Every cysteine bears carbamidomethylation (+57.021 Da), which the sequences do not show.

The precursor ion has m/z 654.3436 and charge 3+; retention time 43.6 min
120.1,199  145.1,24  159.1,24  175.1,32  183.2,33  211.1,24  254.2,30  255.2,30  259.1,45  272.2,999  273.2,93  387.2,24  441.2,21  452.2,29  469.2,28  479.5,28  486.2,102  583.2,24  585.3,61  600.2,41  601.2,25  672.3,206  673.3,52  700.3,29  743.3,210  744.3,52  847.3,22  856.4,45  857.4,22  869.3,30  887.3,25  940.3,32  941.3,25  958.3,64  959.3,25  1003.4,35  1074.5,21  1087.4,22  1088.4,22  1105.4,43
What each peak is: 175.1 -> y1 +R | 272.2 -> y2 +P | 387.2 -> y3 +D | 486.2 -> y4 +V | 585.3 -> y5 +V | 672.3 -> y6 +S | 743.3 -> y7 +A | 856.4 -> y8 +L | 1003.4 -> y9 +F | 1074.5 -> y10 +A | 145.1 -> b2 +SG | 259.1 -> b3 +N | 600.2 -> b6 +PIM | 887.3 -> b9 +STV | 958.3 -> b10 +A | 1105.4 -> b11 +F | 254.2 -> y2-H2O | 452.2 -> b5-NH3 | 583.2 -> b6-NH3 | 120.1 -> imm(F) | 673.3 -> y6 isotope | 744.3 -> y7 isotope | 857.4 -> y8 isotope | 959.3 -> b10 isotope
Rank 1: SGNPIMSTVAFLASVVDPR (firm)
Mods: none
Chemical formula: C86H141N23O27S
Source protein: Brahma associated protein 155 kDa (mor, Q9VF03)
Organism: Drosophila melanogaster
Neutral mass: 1960.009 Da

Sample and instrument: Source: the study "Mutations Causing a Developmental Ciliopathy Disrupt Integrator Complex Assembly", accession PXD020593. The study's record names Drosophila melanogaster and Homo sapiens. Sample conditions: strain: S2. Protease used: trypsin. MS used: Orbitrap Fusion. MS2 resolution: low (0.5 m/z tolerance).